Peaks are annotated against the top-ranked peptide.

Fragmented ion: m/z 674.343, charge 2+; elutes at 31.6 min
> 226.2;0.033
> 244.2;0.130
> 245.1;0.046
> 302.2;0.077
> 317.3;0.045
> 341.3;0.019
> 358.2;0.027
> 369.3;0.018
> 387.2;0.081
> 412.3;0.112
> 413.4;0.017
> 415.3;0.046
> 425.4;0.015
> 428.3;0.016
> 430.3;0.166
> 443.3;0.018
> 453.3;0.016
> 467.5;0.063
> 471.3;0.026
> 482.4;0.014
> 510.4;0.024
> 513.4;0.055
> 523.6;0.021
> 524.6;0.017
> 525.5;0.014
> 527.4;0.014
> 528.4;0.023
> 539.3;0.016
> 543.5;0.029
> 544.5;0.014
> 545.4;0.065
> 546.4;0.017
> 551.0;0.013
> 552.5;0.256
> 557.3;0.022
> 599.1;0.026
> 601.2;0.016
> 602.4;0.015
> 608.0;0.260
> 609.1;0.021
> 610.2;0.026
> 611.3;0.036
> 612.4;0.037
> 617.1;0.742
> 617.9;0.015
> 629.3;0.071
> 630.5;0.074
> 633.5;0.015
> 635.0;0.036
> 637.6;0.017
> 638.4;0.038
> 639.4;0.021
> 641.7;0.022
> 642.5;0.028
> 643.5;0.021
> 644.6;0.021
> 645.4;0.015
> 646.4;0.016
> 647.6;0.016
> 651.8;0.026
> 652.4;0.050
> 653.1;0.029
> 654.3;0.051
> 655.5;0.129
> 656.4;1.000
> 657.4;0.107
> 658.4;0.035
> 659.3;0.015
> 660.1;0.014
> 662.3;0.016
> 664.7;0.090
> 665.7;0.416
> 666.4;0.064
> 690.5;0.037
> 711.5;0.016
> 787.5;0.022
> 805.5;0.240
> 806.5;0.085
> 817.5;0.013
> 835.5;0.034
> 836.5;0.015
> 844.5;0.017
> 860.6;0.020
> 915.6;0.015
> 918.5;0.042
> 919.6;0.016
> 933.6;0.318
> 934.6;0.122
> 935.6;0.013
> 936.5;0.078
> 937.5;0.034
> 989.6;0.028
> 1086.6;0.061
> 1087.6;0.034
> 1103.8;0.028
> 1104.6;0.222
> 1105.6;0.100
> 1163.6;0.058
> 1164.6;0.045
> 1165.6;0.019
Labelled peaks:
* 244.2 = y2
* 412.3 = y4
* 513.4 = y5
* 805.5 = y7
* 933.6 = y8
* 467.5 = y8²⁺
* 1103.8 = y10
* 552.5 = y10²⁺
* 617.1 = y11²⁺
* 302.2 = b3
* 415.3 = b4
* 835.5 = b7
* 936.5 = b8
* 1104.6 = b10
* 226.2 = y2-H2O
* 787.5 = y7-H2O
* 608.0 = y11-H2O²⁺
* 654.3 = b6-H2O
* 655.5 = b6-NH3
* 918.5 = b8-H2O
* 387.2 = a4
* 665.7 = p-H2O²⁺
* 413.4 = y4 isotope
* 806.5 = y7 isotope
* 836.5 = b7 isotope
* 919.6 = b8-H2O isotope
* 934.6 = y8 isotope
* 937.5 = b8 isotope
* 1105.6 = b10 isotope
Likeliest peptide: N[Deamidated]EGIKEYTPAPK
Confidence in the match: very strong
Monoisotopic mass: 1346.6718 Da
Share of listed intensity explained: 55%
Protein's organism: Clostridioides difficile
Observed mass: 1346.671 Da

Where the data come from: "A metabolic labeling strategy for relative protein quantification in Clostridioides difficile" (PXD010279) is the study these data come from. The analysed material came from Clostridioides difficile 630. The sample: strain: 630Δerm; material: cells; extract: cytosolic protein fraction; medium: brain heart infusion (BHI) complex medium; time: late exponential phase; internal standard: 15N-labelled cells grown on 15N-CDCM. The peptides come from proteins digested with trypsin. Which instrument and fragmentation? LTQ Orbitrap Velos and CID. Fragment tolerance: 0.5 m/z.